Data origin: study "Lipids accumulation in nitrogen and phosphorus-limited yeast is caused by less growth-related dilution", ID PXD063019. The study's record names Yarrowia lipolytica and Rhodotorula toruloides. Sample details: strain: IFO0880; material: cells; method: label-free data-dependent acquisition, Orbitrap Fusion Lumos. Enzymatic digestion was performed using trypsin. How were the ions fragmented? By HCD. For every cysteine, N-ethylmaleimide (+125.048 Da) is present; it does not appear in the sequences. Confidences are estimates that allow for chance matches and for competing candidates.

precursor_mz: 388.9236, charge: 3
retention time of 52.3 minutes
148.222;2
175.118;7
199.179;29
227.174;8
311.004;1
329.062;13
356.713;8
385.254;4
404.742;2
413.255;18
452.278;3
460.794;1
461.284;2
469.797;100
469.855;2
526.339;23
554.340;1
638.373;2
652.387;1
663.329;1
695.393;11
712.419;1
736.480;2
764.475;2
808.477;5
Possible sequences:
- LILLGNRPIR | almost certain, 99%
PTMs: none
Molecular formula: C53H97N17O12
Mass error: -1.1 ppm
Measured neutral mass: 1163.749 Da
Order taken from the database: G5-R7, P8-I9
Explained peaks:
175.12 → y1
385.25 → y3
712.42 → y6
356.71 → y6^2+
413.26 → y7^2+
469.80 → y8^2+
526.34 → y9^2+
227.17 → b2
638.37 → y5-NH3
695.39 → y6-NH3
808.48 → y7-NH3
404.74 → y7-NH3^2+
461.28 → y8-NH3^2+
199.18 → a2